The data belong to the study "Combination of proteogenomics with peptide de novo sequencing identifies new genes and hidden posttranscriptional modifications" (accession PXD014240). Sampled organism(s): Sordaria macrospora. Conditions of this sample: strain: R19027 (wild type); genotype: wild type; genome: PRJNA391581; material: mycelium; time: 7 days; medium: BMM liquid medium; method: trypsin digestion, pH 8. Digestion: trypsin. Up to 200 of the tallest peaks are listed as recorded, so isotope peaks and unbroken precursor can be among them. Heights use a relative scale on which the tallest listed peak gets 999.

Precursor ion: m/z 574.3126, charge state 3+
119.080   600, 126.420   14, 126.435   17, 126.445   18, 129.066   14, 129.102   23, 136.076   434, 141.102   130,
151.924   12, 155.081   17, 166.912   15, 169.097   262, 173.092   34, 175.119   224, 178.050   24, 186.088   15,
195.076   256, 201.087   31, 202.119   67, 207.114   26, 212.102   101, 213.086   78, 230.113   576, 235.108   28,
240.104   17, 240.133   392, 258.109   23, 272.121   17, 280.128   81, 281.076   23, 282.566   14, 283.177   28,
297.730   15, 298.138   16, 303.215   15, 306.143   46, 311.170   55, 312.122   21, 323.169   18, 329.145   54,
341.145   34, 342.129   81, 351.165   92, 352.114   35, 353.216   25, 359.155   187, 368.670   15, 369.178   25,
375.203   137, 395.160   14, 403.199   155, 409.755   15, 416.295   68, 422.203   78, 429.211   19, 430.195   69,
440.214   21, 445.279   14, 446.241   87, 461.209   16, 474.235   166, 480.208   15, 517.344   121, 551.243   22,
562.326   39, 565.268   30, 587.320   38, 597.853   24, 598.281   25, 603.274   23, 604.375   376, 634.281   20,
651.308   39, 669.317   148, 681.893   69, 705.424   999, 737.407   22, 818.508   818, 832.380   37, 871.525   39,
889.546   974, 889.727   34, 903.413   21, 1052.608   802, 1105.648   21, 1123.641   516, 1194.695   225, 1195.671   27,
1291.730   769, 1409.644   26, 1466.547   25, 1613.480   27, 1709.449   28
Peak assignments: 175.119 [y1], 303.215 [y2], 416.295 [y3], 517.344 [y4], 604.375 [y5], 705.424 [y6], 353.216 [y6^2], 818.508 [y7], 409.755 [y7^2], 889.546 [y8], 445.279 [y8^2], 1052.608 [y9], 1123.641 [y10], 562.326 [y10^2], 1194.695 [y11], 597.853 [y11^2], 1291.730 [y12], 681.893 [y13^2], 230.113 [b2], 359.155 [b3], 430.195 [b4], 598.281 [b6], 669.317 [b7], 832.380 [b8], 903.413 [b9], 871.525 [y8-H2O], 1105.648 [y10-H2O], 737.407 [y14-H2O^2], 212.102 [b2-H2O], 213.086 [b2-NH3], 341.145 [b3-H2O], 342.129 [b3-NH3], 651.308 [b7-H2O], 202.119 [a2], 141.102 [int(AP-CO)], 169.097 [int(AP)], 173.092 [int(EA-CO)], 201.087 [int(EA)], 207.114 [int(AY-CO)], 235.108 [int(AY)], 240.133 [int(APA)], 258.109 [int(QE)], 280.128 [int(EAP-H2O)], 298.138 [int(EAP)], 306.143 [int(AAY)], 311.170 [int(APAA)], 329.145 [int(QEA)], 369.178 [int(EAPA)], 403.199 [int(PAAY)], 474.235 [int(PAAYA)], 587.320 [int(PAAYAL)], 136.076 [immonium Y]
Match: TQEAPAAYALTSTIKR (high)
Theoretical neutral mass: 1719.9155 Da; Error: +0.2 ppm; Cleavages seen: 14 of 15; Source protein: Uncharacterized protein (SMACR_05521, A0A8S8ZW50); Location: 93-108; Taxon: Sordaria macrospora; Precursor neutral mass: 1719.916 Da